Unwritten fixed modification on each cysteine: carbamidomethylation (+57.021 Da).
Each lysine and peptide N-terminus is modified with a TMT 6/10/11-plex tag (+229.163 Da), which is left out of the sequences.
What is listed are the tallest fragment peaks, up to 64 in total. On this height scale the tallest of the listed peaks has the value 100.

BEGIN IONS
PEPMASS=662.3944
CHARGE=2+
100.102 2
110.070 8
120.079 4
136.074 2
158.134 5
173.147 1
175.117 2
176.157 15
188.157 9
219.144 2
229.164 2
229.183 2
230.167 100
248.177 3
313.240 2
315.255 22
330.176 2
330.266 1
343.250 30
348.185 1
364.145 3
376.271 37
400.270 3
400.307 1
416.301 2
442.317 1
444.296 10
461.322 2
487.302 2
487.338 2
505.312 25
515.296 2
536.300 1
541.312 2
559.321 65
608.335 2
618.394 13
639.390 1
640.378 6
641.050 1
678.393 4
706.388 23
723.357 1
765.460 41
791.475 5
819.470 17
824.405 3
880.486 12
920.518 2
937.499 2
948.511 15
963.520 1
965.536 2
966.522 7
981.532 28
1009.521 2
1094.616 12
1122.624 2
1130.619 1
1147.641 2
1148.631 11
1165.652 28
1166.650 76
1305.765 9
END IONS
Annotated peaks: [(376.27, "y1 +K"), (505.31, "y2 +E"), (618.39, "y3 +I"), (765.46, "y4 +F"), (880.49, "y5 +D"), (981.53, "y6 +T"), (343.25, "b1 +L"), (444.30, "b2 +T"), (559.32, "b3 +D"), (706.39, "b4 +F"), (819.47, "b5 +I"), (948.51, "b6 +E"), (487.30, "y2-H2O"), (963.52, "y6-H2O"), (541.31, "b3-H2O"), (315.26, "a1"), (416.30, "a2"), (678.39, "a4"), (791.48, "a5"), (920.52, "a6"), (364.15, "int TDF"), (120.08, "imm F"), (230.17, "whole tag")]
Leading candidate: LTDFIEK
Conf.: almost certain
Mods: only the fixed ones
Formula: C56[13C]8H104N10[15N]2O17
Bond coverage: 6 of 6
Observed mass: 1322.774 Da
Order not shown by the fragments: none

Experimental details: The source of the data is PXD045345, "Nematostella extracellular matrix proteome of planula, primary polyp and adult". Biological source: Nematostella vectensis. The protease here was trypsin. Mass spectrometer used: Q Exactive.